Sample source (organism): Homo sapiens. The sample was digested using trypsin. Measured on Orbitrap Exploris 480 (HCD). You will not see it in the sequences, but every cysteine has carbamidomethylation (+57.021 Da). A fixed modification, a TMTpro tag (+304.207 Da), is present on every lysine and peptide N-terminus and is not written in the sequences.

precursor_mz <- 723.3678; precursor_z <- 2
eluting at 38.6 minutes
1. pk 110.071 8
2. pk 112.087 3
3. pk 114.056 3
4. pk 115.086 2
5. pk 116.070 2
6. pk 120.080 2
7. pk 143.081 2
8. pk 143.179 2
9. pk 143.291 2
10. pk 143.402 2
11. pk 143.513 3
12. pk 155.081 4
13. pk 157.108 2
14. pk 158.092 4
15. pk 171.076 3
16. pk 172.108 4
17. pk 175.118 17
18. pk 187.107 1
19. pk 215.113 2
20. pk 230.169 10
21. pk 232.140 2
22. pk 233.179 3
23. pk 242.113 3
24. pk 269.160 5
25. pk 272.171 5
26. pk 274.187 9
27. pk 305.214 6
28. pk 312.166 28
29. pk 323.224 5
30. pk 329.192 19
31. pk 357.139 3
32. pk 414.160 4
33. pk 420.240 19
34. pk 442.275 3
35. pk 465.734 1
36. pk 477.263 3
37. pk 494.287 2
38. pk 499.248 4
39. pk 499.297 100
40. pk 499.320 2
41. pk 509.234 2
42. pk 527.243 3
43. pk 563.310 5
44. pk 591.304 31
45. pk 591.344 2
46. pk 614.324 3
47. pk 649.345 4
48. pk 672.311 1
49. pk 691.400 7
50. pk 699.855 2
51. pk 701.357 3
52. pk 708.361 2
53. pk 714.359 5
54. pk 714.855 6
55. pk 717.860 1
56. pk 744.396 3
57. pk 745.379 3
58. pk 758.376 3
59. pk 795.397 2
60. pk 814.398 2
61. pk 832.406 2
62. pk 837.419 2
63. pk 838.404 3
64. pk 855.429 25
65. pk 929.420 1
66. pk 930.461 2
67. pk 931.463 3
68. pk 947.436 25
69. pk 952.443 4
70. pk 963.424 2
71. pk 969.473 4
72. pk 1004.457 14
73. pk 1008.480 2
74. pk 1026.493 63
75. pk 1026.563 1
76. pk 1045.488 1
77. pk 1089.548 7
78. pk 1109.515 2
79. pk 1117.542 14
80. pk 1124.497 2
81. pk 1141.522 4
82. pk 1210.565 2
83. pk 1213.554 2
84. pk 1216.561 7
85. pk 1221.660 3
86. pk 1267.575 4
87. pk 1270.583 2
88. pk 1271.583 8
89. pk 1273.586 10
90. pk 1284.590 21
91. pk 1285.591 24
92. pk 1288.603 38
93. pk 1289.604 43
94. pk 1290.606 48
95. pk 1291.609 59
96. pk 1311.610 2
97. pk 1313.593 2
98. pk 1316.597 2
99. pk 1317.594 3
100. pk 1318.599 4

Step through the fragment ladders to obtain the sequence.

A neutral mass of 1444.721 Da follows from the precursor at m/z 723.3678 with charge 2+.

y ions, from the C-terminus, starting at water plus a proton (19.018):
y1 175.118: +156.100 = R
y2 232.140: +57.022 = G
y3 329.192: +97.052 = P
y4 442.275: +113.083 = L/I
y5 499.297: +57.022 = G
y6 614.324: +115.027 = D
y7 701.357: +87.033 = S
y8 758.376: +57.019 = G
y9 855.429: +97.053 = P
y10 969.473: +114.044 = N
y11 1026.493: +57.020 = G
From the final y ion to the whole peptide (MH+): 419.24 = D with the terminal +304.21

The b series is read from the N-terminus and starts from a proton (1.007):
b1 420.240: +419.233 = D with the terminal +304.21
b2 477.263: +57.023 = G
b3 591.304: +114.041 = N
b5 745.379: +154.075 = a mass that would fit G + P
b6 832.406: +87.027 = S
b7 947.436: +115.030 = D
b8 1004.457: +57.021 = G
b9 1117.542: +113.085 = L/I
Gap from the last b ion to MH+ - H2O: 310.18 = an open gap

Match: DGNPGSDGLPGR, calculated mass 1444.723 Da. Note that the steps do not separate L from I.

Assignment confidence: 99%
Fragment matches: 175.118 [y1], 232.140 [y2], 329.192 [y3], 442.275 [y4], 499.297 [y5], 614.324 [y6], 701.357 [y7], 758.376 [y8], 855.429 [y9], 969.473 [y10], 1026.493 [y11], 420.240 [b1], 477.263 [b2], 591.304 [b3], 745.379 [b5], 832.406 [b6], 947.436 [b7], 1004.457 [b8], 1117.542 [b9], 157.108 [y1-H2O], 158.092 [y1-NH3], 215.113 [y2-NH3], 312.166 [y3-NH3], 837.419 [y9-H2O], 838.404 [y9-NH3], 952.443 [y10-NH3], 1008.480 [y11-H2O], 814.398 [b6-H2O], 929.420 [b7-H2O], 563.310 [a3], 1089.548 [a9], 714.359 [precursor-H2O 2+], 714.855 [precursor-NH3 2+], 155.081 [int. PG], 242.113 [int. PGS], 357.139 [int. PGSD], 414.160 [int. PGSDG], 527.243 [int. PGSDGL], 112.087 [imm. R-NH3], 305.214 [whole tag]